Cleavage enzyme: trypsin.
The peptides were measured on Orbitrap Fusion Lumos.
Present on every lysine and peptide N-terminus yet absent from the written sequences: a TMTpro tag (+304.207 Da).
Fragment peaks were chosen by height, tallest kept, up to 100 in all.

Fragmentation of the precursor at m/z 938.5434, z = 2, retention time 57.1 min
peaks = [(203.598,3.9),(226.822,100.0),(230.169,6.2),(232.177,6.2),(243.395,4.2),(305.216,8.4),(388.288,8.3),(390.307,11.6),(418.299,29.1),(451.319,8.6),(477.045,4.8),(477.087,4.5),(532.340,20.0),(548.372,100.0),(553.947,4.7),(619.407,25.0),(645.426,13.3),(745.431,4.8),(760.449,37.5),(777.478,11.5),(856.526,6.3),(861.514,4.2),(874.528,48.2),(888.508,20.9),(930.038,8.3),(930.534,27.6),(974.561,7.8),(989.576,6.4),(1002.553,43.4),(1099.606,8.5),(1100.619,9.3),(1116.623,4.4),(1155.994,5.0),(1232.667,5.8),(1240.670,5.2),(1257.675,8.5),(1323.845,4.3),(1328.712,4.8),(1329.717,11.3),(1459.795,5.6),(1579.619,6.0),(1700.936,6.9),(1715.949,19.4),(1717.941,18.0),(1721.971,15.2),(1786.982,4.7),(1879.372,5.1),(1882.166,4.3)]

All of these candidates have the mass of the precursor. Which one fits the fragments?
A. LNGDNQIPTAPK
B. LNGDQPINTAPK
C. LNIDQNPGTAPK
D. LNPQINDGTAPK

Candidate C.

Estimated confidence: 0.99
Peak identities:
y2: 548.372
y6: 874.528
b6: 1002.553
b4: 760.449
b1: 418.299
y3: 619.407
b5: 888.508
b2: 532.340
b3: 645.426
a1: 390.307
y5: 777.478
y1: 451.319
b7: 1099.606
b9: 1257.675
cleaved tag: 305.216
a6: 974.561
y6-H2O: 856.526
b10: 1328.712
y8: 1116.623